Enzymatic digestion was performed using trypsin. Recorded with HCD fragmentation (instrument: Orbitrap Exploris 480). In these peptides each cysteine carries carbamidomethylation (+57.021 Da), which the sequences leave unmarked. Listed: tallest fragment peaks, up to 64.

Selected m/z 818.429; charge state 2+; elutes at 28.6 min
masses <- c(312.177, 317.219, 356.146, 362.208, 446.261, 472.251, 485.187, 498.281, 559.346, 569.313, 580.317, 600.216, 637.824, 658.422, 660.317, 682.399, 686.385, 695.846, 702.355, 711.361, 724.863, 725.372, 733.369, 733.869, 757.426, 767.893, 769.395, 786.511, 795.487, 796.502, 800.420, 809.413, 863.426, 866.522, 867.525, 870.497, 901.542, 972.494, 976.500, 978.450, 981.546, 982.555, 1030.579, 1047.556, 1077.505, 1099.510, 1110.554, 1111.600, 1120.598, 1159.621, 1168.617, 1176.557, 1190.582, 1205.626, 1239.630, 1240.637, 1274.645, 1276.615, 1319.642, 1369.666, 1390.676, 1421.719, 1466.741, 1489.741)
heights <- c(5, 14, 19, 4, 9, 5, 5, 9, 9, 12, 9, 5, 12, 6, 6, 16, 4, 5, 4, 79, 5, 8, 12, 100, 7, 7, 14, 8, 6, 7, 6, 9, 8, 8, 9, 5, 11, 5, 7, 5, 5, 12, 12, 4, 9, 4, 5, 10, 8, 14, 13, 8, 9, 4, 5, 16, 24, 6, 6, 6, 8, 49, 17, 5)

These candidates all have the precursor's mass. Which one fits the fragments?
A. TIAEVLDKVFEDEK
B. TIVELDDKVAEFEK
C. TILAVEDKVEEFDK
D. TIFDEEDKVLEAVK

Option: D; peptide: TIFDEEDKVLEAVK. Matched b and y ion counts: 5 for A, 4 for B, 5 for C and 23 for D.

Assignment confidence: 0.99
Fragment assignments: 317.219 (y3); 362.208 (b3); 446.261 (y4); 559.346 (y5); 580.317 (y10++); 637.824 (y11++); 658.422 (y6); 660.317 (b11++); 695.846 (b12++); 702.355 (y12-H2O++); 711.361 (y12++); 767.893 (y13++); 786.511 (y7); 809.413 (p-H2O++); 901.542 (y8); 978.450 (b8); 1030.579 (y9); 1077.505 (b9); 1159.621 (y10); 1190.582 (b10); 1274.645 (y11); 1319.642 (b11); 1390.676 (b12); 1421.719 (y12); 1489.741 (b13)